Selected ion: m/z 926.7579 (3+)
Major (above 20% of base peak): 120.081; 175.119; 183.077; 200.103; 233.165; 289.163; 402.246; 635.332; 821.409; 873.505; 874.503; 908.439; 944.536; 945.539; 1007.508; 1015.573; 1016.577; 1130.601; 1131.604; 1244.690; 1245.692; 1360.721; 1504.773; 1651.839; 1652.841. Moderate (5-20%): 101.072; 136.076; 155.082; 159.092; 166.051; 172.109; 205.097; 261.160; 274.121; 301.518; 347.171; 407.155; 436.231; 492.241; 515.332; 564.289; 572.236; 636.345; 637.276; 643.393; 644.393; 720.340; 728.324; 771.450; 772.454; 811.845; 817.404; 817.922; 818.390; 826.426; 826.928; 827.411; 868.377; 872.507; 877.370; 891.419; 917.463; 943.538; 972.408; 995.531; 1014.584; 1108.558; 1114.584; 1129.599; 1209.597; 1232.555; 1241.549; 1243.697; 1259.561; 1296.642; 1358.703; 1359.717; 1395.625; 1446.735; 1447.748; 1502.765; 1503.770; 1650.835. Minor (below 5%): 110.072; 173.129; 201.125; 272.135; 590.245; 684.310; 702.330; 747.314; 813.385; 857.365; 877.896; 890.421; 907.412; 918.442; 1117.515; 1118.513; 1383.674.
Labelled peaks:
| m/z | ion |
|---|---|
| 175.119 | y1 +R |
| 289.163 | y2 +N |
| 436.231 | y3 +F |
| 564.289 | y4 +Q |
| 635.332 | y5 +A |
| 821.409 | y6 +W |
| 908.439 | y7 +S |
| 1007.508 | y8 +V |
| 1108.558 | y9 +T |
| 1209.597 | y10 +T |
| 1296.642 | y11 +S |
| 1383.674 | y12 +S |
| 1259.561 | y22 2+ |
| 261.160 | b2 +LF |
| 1117.515 | b10 |
| 1232.555 | b11 +D |
| 1395.625 | b12 +Y |
| 272.135 | y2-NH3 |
| 890.421 | y7-H2O |
| 891.419 | y7-NH3 |
| 233.165 | a2 |
| 347.171 | internal AQF |
| 101.072 | immonium Q |
| 110.072 | immonium H |
| 120.081 | immonium F |
| 136.076 | immonium Y |
| 159.092 | immonium W |
| 1118.513 | b10 M+1 |
First choice: LFN(deam)STSSHLEDYSSTTVSWAQFNR, 90%
Modifications: deamidation on N3; Elemental formula: C122H176N32O43; Calculated monoisotopic mass: 2777.2569 Da; Share of listed intensity explained: 33%; Measured neutral mass: 2777.252 Da

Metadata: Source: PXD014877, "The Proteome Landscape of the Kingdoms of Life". A survey of the proteomes of about 100 taxonomically diverse organisms from all kingdoms of life (bacteria, archaea, protists, fungi, plants, animals), measured with one standardized workflow using a microstructured chromatography column. Eukaryotic digests were split into 8 high-pH reversed-phase fractions, while prokaryotes were measured as single runs. The data are used to compare proteome composition across species and to train peptide property prediction. Sample conditions: organism: Gallus gallus; fraction: high-pH fraction 7. For digestion, trypsin was used. The spectra come from Q Exactive, and fragmentation was by HCD.